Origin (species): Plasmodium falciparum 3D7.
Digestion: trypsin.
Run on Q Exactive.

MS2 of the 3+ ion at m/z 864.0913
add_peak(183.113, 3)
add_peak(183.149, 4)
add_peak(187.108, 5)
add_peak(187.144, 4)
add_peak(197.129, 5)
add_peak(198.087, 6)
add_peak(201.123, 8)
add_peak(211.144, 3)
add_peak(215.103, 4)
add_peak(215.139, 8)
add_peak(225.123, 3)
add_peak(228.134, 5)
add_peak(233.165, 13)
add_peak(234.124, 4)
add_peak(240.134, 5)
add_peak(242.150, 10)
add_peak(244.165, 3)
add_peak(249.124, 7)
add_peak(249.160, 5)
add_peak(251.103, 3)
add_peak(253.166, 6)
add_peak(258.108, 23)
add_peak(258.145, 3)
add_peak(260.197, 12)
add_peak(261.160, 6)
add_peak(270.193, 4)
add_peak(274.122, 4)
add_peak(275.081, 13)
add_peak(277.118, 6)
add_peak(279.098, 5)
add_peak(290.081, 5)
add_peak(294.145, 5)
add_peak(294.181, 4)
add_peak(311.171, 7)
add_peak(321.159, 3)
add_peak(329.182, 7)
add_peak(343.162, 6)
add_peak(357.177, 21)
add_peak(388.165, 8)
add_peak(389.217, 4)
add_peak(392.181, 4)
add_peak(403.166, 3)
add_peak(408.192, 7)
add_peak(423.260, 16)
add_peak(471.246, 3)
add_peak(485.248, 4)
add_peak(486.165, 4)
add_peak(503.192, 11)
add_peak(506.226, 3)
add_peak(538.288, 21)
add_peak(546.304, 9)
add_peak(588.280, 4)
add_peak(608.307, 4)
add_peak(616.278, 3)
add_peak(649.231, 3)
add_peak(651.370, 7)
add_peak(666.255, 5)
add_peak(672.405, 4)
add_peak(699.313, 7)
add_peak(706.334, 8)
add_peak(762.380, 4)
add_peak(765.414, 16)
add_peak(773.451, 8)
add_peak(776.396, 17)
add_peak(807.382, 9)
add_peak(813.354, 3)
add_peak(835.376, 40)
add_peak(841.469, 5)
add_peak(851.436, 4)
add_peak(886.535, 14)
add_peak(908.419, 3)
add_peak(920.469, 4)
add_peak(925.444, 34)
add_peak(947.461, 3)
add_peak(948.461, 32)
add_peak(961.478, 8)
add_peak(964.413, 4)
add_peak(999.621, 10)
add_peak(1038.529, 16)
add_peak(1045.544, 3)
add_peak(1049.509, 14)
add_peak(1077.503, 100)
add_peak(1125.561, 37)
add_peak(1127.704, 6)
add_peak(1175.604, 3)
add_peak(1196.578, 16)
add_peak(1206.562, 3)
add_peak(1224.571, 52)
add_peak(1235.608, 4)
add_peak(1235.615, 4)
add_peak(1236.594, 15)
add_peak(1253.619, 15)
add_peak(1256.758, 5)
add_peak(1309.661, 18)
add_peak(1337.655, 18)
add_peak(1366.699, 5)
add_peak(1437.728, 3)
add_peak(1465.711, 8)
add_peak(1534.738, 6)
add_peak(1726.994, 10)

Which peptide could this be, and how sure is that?
1) LRFEC[Carbamidomethyl]ELEFLQSLC[Carbamidomethyl]NIDYIK	99%

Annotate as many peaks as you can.
y2 (260.20), y3 (423.26), y4 (538.29), y5 (651.37), y6 (765.41), y7 (925.44), y8 (1038.53), y9 (1125.56), y10 (1253.62), y11 (1366.70), b2 (270.19), b4 (546.30), b5 (706.33), b6 (835.38), b7 (948.46), b8 (1077.50), b9 (1224.57), b10 (1337.66), b11 (1465.71), y7-NH3 (908.42), y10-H2O (1235.61), y10-NH3 (1236.59), b2-NH3 (253.17), b9-H2O (1206.56), b12-H2O (1534.74), a6 (807.38), a7 (920.47), a8 (1049.51), a9 (1196.58), a10 (1309.66), a11 (1437.73), int. SL-H2O (183.11), int. SL (201.12), int. NI (228.13), int. FL-CO (233.17), int. LQ (242.15), int. FE-CO (249.12), int. DY-CO (251.10), int. FL (261.16), int. LC[Carbamidomethyl] (274.12), int. C[Carbamidomethyl]N (275.08), int. FE (277.12), int. DY (279.10), int. EC[Carbamidomethyl] (290.08), int. LQS-H2O (311.17), int. LQS (329.18), int. NID (343.16), int. LC[Carbamidomethyl]N (388.17), int. FLQ (389.22), int. IDY (392.18), int. C[Carbamidomethyl]EL (403.17), int. C[Carbamidomethyl]NID (503.19), int. NIDY (506.23)